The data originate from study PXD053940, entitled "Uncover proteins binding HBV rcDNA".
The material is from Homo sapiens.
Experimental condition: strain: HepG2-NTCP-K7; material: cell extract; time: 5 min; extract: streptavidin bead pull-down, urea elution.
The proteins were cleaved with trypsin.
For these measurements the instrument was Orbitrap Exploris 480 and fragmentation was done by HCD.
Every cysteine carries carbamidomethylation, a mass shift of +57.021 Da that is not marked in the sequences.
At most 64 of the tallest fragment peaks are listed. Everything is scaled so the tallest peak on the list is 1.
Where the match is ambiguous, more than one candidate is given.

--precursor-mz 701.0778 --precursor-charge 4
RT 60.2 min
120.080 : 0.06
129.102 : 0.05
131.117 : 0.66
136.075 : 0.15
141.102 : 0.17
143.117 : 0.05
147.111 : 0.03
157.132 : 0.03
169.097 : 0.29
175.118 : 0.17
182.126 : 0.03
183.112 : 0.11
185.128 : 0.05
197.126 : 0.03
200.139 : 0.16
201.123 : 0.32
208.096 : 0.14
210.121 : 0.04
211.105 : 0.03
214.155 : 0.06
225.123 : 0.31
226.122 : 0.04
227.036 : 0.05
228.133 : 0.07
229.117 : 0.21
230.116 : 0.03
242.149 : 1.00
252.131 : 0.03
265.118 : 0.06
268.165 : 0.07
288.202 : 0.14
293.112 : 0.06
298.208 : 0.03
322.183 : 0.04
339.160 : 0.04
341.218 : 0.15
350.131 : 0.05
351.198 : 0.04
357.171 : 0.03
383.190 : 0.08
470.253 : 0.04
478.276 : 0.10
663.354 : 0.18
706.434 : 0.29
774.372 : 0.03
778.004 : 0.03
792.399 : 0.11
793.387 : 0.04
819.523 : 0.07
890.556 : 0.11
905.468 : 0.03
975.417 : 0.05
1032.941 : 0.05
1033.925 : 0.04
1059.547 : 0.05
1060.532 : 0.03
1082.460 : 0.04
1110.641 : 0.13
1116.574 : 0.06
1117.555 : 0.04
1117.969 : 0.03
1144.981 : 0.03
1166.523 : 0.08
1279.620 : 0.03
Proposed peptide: LQVEPAVDTSGVQCYGPGIEGQGVFR and a calcium ion in place of two protons (+37.947 Da), position not fixed by the fragments, probable
Neutral mass: 2800.282 Da
Ions assigned:
120.080 : 0.06 = immonium F
129.102 : 0.05 = ?
131.117 : 0.66 = ?
136.075 : 0.15 = immonium Y
141.102 : 0.17 = ?
143.117 : 0.05 = ?
147.111 : 0.03 = ?
157.132 : 0.03 = ?
169.097 : 0.29 = ?
175.118 : 0.17 = y1
182.126 : 0.03 = ?
183.112 : 0.11 = ?
185.128 : 0.05 = ?
197.126 : 0.03 = ?
200.139 : 0.16 = ?
201.123 : 0.32 = ?
208.096 : 0.14 = ?
210.121 : 0.04 = ?
211.105 : 0.03 = ?
214.155 : 0.06 = a2
225.123 : 0.31 = b2-NH3
226.122 : 0.04 = ?
227.036 : 0.05 = ?
228.133 : 0.07 = ?
229.117 : 0.21 = ?
230.116 : 0.03 = ?
242.149 : 1.00 = b2
252.131 : 0.03 = ?
265.118 : 0.06 = ?
268.165 : 0.07 = internal PAV
288.202 : 0.14 = ?
293.112 : 0.06 = ?
298.208 : 0.03 = ?
322.183 : 0.04 = y2
339.160 : 0.04 = ?
341.218 : 0.15 = b3
350.131 : 0.05 = ?
351.198 : 0.04 = ?
357.171 : 0.03 = ?
383.190 : 0.08 = ?
470.253 : 0.04 = b4
478.276 : 0.10 = y4
663.354 : 0.18 = y6
706.434 : 0.29 = ?
774.372 : 0.03 = y7-H2O
778.004 : 0.03 = ?
792.399 : 0.11 = y7
793.387 : 0.04 = ?
819.523 : 0.07 = ?
890.556 : 0.11 = ?
905.468 : 0.03 = y8
975.417 : 0.05 = ?
1032.941 : 0.05 = y19 2+
1033.925 : 0.04 = ?
1059.547 : 0.05 = y10
1060.532 : 0.03 = ?
1082.460 : 0.04 = y20 2+
1110.641 : 0.13 = ?
1116.574 : 0.06 = y11
1117.555 : 0.04 = ?
1117.969 : 0.03 = y21 2+
1144.981 : 0.03 = ?
1166.523 : 0.08 = y22 2+
1279.620 : 0.03 = y12